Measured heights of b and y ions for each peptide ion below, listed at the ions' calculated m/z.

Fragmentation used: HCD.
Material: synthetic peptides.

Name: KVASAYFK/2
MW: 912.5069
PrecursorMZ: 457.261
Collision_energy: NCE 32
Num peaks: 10
147.113 259 y1
228.171 62 b2
294.181 419 y2
299.208 25 b3
528.282 86 y4
615.314 185 y5
620.340 99 b6
686.351 999 y6
767.409 49 b7
785.419 580 y7

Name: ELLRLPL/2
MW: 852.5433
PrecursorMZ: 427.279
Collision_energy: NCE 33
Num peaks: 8
229.155 999 y2
243.134 82 b2
342.239 49 y3
498.340 540 y4
512.319 213 b4
611.424 982 y5
625.403 82 b5
724.508 82 y6

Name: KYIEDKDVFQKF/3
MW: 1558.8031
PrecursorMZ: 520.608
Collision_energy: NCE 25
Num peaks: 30
166.086 300 y1
285.158 10 y4^2+
292.166 80 b2
294.181 230 y2
334.692 20 y5^2+
389.211 10 b6^2+
392.205 20 y6^2+
422.240 80 y3
446.724 270 b7^2+
456.253 130 y7^2+
496.258 250 b8^2+
513.766 300 y8^2+
534.292 140 b4
569.308 400 y4
569.793 130 b9^2+
578.288 170 y9^2+
633.822 180 b10^2+
634.830 579 y10^2+
649.319 180 b5
668.377 180 y5
697.869 350 b11^2+
716.361 999 y11^2+
777.414 80 b6
783.404 190 y6
892.441 40 b7
911.499 10 y7
991.509 30 b8
1026.526 30 y8
1155.568 40 y9
1266.636 40 b10

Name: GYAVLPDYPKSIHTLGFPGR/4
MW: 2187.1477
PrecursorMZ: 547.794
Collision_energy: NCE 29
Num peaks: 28
175.119 20 y1
221.092 440 b2
292.129 300 b3
329.193 80 y3
391.198 40 b4
442.741 40 y8^2+
476.262 40 y4
491.605 40 y13^3+
504.282 10 b5
529.947 20 y14^3+
533.283 280 y5
542.799 20 y10^2+
562.298 999 y15^3+
599.993 370 y16^3+
606.846 30 y11^2+
633.016 20 y17^3+
646.367 210 y6
655.372 280 y12^2+
656.695 60 y18^3+
736.904 200 y13^2+
747.415 160 y7
794.418 130 y14^2+
842.944 769 y15^2+
884.474 50 y8
899.486 80 y16^2+
997.558 20 y9
1084.590 40 y10
1309.738 20 y12

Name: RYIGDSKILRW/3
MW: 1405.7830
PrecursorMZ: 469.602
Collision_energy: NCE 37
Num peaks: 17
205.097 20 y1
320.172 90 b2
358.234 30 y5^2+
361.198 90 y2
401.750 40 y6^2+
433.256 70 b3
467.261 30 b8^2+
474.282 559 y3
490.277 150 b4
587.366 999 y4
605.304 979 b5
692.336 150 b6
715.461 80 y5
802.493 40 y6
820.431 90 b7
917.520 10 y7
974.542 20 y8

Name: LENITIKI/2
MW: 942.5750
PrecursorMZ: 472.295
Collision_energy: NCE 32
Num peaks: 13
132.102 190 y1
243.134 879 b2
260.197 999 y2
357.177 480 b3
373.281 220 y3
415.753 60 y7^2+
470.261 50 b4
474.329 480 y4
571.309 140 b5
587.413 190 y5
701.456 859 y6
812.488 110 b7
830.498 599 y7

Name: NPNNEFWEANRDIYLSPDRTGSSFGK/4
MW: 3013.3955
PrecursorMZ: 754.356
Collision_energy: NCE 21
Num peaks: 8
705.015 999 y19^3+
707.852 500 y13^2+
767.042 999 y20^3+
816.064 999 y21^3+
859.079 500 y22^3+
859.730 500 b22^3+
897.093 999 y23^3+
935.107 999 y24^3+

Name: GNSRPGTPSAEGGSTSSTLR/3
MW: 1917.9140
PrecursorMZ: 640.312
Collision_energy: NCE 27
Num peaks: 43
172.072 40 b2
175.119 50 y1
259.104 10 b3
288.203 20 y2
332.685 30 y6^2+
335.667 30 b7^2+
376.201 20 y7^2+
384.193 80 b8^2+
389.251 60 y3
415.205 210 b4
427.709 80 b9^2+
433.222 30 y9^2+
463.228 250 b10^2+
476.283 160 y4
497.744 50 y10^2+
527.749 340 b11^2+
533.262 40 y11^2+
556.260 210 b12^2+
563.315 410 y5
569.279 20 b6
576.778 20 y12^2+
584.771 210 b13^2+
625.305 300 y13^2+
628.287 200 b14^2+
664.362 390 y6
670.327 549 b7
675.828 20 y14^2+
678.811 30 b15^2+
722.327 20 b16^2+
751.394 270 y7
752.866 70 y16^2+
808.416 430 y8
830.916 20 y17^2+
854.411 200 b9
865.437 999 y9
874.432 60 y18^2+
925.449 330 b10
994.480 270 y10
1054.491 170 b11
1065.517 90 y11
1111.513 50 b12
1152.549 60 y12
1168.534 40 b13

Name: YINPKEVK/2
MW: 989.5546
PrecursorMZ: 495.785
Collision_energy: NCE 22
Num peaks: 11
147.113 260 y1
246.181 220 y2
277.155 559 b2
357.711 320 y6^2+
391.198 290 b3
414.253 120 y7^2+
503.319 50 y4
600.372 549 y5
714.414 999 y6
745.388 240 b6
844.456 160 b7